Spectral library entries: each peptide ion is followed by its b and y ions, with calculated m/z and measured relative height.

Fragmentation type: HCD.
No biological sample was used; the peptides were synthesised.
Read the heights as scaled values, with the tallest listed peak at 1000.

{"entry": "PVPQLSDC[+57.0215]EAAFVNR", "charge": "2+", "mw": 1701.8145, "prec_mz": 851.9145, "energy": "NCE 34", "mzs": [175.119,197.128,294.181,388.230,535.299,606.336,641.298,677.373,737.383,753.854,806.416,966.446,1081.473,1168.505,1168.530,1281.589,1409.648,1506.701], "intensities": [602,406,108,92,218,172,95,339,133,430,135,493,285,1000,1000,721,148,356], "annotation": ["y1","b2","b3","y3","y4","y5","y11 2+","y6","b7","y13 2+","y7","y8","y9","y10","b11","y11","y12","y13"]}

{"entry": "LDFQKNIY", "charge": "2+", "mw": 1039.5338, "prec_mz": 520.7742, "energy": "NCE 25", "mzs": [182.081,229.118,295.165,316.674,333.184,373.695,376.187,406.719,409.208,430.237,464.232,504.245,537.303,632.340,665.362,746.383,812.430,859.467,927.457], "intensities": [1000,527,90,3,2,93,62,382,14,87,5,69,191,119,142,454,370,480,219], "annotation": ["y1","b2","y2","b5 2+","y5 2+","b6 2+","b3","y6 2+","y3","b7 2+","y7 2+","b4","y4","b5","y5","b6","y6","b7","y7"]}

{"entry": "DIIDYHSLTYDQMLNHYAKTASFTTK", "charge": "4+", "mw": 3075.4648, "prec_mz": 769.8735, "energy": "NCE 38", "mzs": [147.113,175.108,229.118,248.160,342.202,349.208,442.248,457.229,496.277,559.298,583.309,611.293,619.305,620.293,627.828,654.346,684.849,708.323,741.391,755.393,757.352,806.911,819.734,844.384,870.941,883.488,928.454,954.525,957.468,977.460,1009.986,1058.515,1060.510,1117.052,1117.589,1160.568,1161.547,1254.648,1336.606,1368.691,1464.664,1481.775], "intensities": [429,16,1000,617,80,477,19,121,205,53,303,19,61,29,165,210,89,25,120,307,105,57,50,118,51,183,63,298,59,25,38,55,53,32,246,76,62,107,43,127,27,44], "annotation": ["y1","y3 2+","b2","y2","b3","y3","y8 2+","b4","y4","y10 2+","y5","b10 2+","y16 3+","b5","y11 2+","y6","y12 2+","b17 3+","y13 2+","y7","b6","y14 2+","y21 3+","b7","y15 2+","y8","y16 2+","y9","b8","b25 3+","y17 2+","b9","y18 2+","y19 2+","y10","y20 2+","b19 2+","y11","b11","y12","b12","y13"]}

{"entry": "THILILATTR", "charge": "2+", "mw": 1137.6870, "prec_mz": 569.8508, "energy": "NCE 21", "mzs": [175.119,239.114,276.167,352.198,377.214,448.251,465.282,519.327,561.336,578.366,674.420,691.450,762.487,787.504,863.535,900.588], "intensities": [31,963,24,705,82,202,235,144,368,236,334,134,65,768,19,1000], "annotation": ["y1","b2","y2","b3","y3","y4","b4","y9 2+","y5","b5","y6","b6","b7","y7","b8","y8"]}

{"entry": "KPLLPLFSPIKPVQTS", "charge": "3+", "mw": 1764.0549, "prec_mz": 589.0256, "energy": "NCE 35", "mzs": [106.050,207.098,226.155,275.192,335.156,339.239,405.268,435.258,448.784,452.323,497.310,531.277,549.376,659.372,662.460,666.426,715.960,772.456,779.990,809.528,869.509,896.560,956.541,993.613,1103.609,1106.697,1234.792], "intensities": [213,565,97,105,63,302,40,209,83,736,23,295,171,166,1000,24,81,67,36,542,371,281,123,19,23,163,45], "annotation": ["y1","y2","b2","b5 2+","y3","b3","b7 2+","y8 2+","b8 2+","b4","b9 2+","y5","b5","y6","b6","b12 2+","b13 2+","y7","b14 2+","b7","y8","b8","y9","b9","y10","b10","b11"]}

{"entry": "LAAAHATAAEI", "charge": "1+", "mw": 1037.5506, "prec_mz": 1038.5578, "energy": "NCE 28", "mzs": [185.128,256.166,327.203,464.262,535.299,575.304,636.346,707.383,712.362,778.421,783.400,854.437,907.463,925.474], "intensities": [24,25,45,694,1000,29,561,680,313,753,72,97,924,97], "annotation": ["b2","b3","b4","b5","b6","y6","b7","b8","y7","b9","y8","y9","b10","y10"]}

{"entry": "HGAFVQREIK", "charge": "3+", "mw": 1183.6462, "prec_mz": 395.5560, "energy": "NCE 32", "mzs": [147.113,195.088,256.634,260.197,266.125,320.664,386.737,398.714,413.193,460.272,463.236,495.790,512.262,519.778,524.301,545.341,673.399,772.468,796.421,919.536,925.464], "intensities": [1000,559,15,269,522,11,49,508,730,111,906,48,152,105,159,115,330,213,11,140,48], "annotation": ["y1","b2","b5 2+","y2","b3","b6 2+","y6 2+","b7 2+","b4","y7 2+","b8 2+","y8 2+","b5","b9 2+","y9 2+","y4","y5","y6","b7","y7","b8"]}